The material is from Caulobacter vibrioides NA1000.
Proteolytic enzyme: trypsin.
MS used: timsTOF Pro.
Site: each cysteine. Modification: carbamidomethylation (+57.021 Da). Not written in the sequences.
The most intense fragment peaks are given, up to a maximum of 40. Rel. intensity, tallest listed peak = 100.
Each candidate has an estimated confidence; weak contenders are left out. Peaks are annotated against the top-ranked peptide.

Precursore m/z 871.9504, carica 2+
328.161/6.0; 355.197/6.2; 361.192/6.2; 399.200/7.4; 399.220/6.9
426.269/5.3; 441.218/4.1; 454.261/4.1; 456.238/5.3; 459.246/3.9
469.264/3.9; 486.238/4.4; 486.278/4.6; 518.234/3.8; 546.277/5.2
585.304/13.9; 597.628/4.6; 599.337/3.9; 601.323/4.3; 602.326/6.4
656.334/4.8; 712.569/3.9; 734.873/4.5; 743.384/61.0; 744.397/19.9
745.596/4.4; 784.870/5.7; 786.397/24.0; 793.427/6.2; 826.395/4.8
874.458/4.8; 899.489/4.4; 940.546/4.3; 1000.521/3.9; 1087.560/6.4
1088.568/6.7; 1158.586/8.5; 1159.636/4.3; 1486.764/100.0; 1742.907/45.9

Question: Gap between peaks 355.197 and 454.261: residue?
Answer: Spacing 99.064 -> valine (V), residue mass 99.068.

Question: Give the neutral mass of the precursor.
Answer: Multiplying (m/z − 1.00728) by 2 gives a neutral mass of 1741.886 Da.

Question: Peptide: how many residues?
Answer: Number of residues: 17.

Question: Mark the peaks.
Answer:
| m/z | ion |
|---|---|
| 601.323 | y5 |
| 786.397 | y7 +AN |
| 899.489 | y8 +L |
| 1000.521 | y9 +T |
| 1087.560 | y10 +S |
| 1158.586 | y11 +A |
| 355.197 | b4 |
| 454.261 | b5 +V |
| 585.304 | b6 +M |
| 656.334 | b7 +A |
| 743.384 | b8 +S |
| 469.264 | y4-17 |
| 734.873 | y14-17^2 |
| 426.269 | a5 |
| 486.238 | int(PVMAS) |
| 1088.568 | y10 isotope |

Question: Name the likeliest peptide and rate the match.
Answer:
  TGVPVMASTLANDPIEK 99%

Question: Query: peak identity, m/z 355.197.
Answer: The peak at m/z 355.197 belongs to b4, i.e. the first 4 residues (TGVP), charge 1+.

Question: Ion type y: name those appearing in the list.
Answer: y5, y7, y8, y9, y10 and y11.

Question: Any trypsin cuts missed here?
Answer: It has none.

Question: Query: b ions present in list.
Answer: b4, b5, b6, b7 and b8.